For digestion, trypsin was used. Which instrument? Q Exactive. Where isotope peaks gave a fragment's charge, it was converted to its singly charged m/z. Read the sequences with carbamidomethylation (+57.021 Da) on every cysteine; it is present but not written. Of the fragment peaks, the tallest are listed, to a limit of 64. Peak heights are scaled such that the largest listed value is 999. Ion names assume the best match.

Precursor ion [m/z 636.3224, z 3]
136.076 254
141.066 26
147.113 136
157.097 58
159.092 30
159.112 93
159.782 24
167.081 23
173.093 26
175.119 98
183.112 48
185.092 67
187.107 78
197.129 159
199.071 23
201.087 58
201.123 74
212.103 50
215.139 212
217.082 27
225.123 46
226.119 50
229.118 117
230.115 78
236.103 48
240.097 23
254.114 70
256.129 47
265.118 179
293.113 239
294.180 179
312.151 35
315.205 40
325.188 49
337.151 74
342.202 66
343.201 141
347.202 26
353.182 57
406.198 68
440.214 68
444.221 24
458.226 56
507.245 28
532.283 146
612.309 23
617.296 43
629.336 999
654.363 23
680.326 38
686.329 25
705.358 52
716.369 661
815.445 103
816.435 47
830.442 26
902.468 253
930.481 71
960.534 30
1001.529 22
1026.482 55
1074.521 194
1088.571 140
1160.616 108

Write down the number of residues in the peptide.
Peptide length = 18 residues.

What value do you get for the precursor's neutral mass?
First m/z − 1.00728, then × 3: 1905.945 Da.

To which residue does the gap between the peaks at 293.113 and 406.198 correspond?
Observed difference: 113.085. Matching residue: leucine or isoleucine (L/I). Residue mass: 113.084.

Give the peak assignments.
{"y1 +R": 175.12, "y3 +TA": 347.20, "y5 +GQ": 532.28, "y6 +P": 629.34, "y7 +S": 716.37, "y9 +SV": 902.47, "y10 +V": 1001.53, "y11 +S": 1088.57, "b2 +YE": 293.11, "b3 +L": 406.20, "b4 +T": 507.25, "y6-NH3": 612.31, "b5-H2O": 617.30, "a2": 265.12, "PS-CO internal": 157.10, "SV-CO internal": 159.11, "PS-H2O internal": 167.08, "TA internal": 173.09, "PS internal": 185.09, "SV internal": 187.11, "LT-H2O internal": 197.13, "TQ-H2O internal": 212.10, "LT internal": 215.14, "QP internal": 226.12, "TQ internal": 230.12, "PSSVS internal": 458.23, "imm. Y": 136.08}

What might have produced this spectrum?
YELTQPSSVSVSPGQTAR, probability 0.99

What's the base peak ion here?
The identity of the m/z 629.336 peak is y6: the last 6 residues (PGQTAR), charge 1+.

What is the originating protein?
Immunoglobulin lambda variable 3-27 (IGLV3-27, P01718), residues 21 to 38.

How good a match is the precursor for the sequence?
Error in ppm: +1.1 (calculated m/z 636.3217).